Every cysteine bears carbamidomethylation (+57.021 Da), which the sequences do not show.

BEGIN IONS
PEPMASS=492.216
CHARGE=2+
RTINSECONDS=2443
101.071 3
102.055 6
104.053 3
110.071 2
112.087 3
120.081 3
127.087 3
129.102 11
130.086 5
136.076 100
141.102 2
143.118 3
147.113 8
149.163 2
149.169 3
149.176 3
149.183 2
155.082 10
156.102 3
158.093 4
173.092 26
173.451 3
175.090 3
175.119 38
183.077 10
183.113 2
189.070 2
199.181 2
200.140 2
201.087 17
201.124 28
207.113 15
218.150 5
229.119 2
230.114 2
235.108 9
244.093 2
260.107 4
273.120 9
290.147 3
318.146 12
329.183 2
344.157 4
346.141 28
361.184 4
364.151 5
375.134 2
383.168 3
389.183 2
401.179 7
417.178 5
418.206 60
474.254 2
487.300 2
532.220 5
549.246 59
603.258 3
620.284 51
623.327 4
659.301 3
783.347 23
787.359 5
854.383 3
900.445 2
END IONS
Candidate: EAYAMGADR (prob. 0.99)
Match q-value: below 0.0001
Organism: Fusobacterium nucleatum
Ion assignments:
a1+ 102.055
M immonium 104.053
R-NH3 immonium 112.087
Y immonium 136.076
y1-NH3+ 158.093
a2+ 173.092
y1+ 175.119
b2-H2O+ 183.077
internal MG 189.070
b2+ 201.087
internal AY-CO 207.113
internal AY 235.108
internal GAD 244.093
internal AMG 260.107
y2-NH3+ 273.120
y2+ 290.147
y3-NH3+ 344.157
b3-H2O+ 346.141
y3+ 361.184
b3+ 364.151
internal MGAD 375.134
y7-H2O++ 383.168
y4-NH3+ 401.179
b4-H2O+ 417.178
y4+ 418.206
y5-NH3+ 532.220
y5+ 549.246
y6-NH3+ 603.258
y6+ 620.284
y7+ 783.347
y8+ 854.383

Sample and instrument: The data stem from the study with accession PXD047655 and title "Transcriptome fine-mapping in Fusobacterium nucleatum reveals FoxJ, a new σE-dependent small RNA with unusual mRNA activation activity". The sample under study is from Fusobacterium nucleatum subsp. nucleatum ATCC 23726. Conditions of this sample: strain: ATCC 23726; material: cells; genome: NZ_CP028109.1. The protein sample was treated with trypsin for digestion. Recorded with HCD fragmentation (instrument: Orbitrap Fusion).